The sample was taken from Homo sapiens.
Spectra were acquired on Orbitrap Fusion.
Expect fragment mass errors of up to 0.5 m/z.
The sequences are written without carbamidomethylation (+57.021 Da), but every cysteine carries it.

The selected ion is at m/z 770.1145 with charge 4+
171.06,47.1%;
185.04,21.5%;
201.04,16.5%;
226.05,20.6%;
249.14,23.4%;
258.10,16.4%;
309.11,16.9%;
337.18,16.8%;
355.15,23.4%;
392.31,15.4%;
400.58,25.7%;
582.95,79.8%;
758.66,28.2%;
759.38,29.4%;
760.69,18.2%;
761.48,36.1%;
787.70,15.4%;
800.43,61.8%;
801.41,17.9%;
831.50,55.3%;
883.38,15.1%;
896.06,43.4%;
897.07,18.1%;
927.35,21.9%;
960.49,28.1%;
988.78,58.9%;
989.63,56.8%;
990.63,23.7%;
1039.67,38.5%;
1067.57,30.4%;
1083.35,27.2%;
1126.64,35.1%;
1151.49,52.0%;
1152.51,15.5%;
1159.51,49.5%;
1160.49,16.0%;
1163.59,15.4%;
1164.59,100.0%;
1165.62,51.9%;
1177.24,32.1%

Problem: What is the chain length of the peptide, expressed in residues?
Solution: Its length is 30 residues.

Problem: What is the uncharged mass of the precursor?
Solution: 3076.429 Da [(m/z − 1.00728) × 4].

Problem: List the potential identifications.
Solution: VAEPGAEATSSTGEESGSEHPPAVPMHNK(+8)R(+10) (confidence 99%)

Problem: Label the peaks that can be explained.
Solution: 1164.59 y10, 582.95 y10++, 800.43 y6, 988.78 y18++, 831.50 y15++, 1165.62 y10 13C, 171.06 b2, 896.06 y16++, 1039.67 y19++, 1126.64 y21++, 1177.24 y22++, 1067.57 y9, 759.38 y13++, 960.49 y17++, 1083.35 y20++ or b12-H2O, 400.58 y6++, 185.04 y1, 801.41 y6 13C

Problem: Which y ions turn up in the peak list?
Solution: y1, y6, y9, y10, y13, y15, y16, y17, y18, y19, y21 and y22.

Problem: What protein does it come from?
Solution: Ribosomal RNA processing protein 1 homolog B (RRP1B, Q14684), residues 443 to 472.

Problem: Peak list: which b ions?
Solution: b2.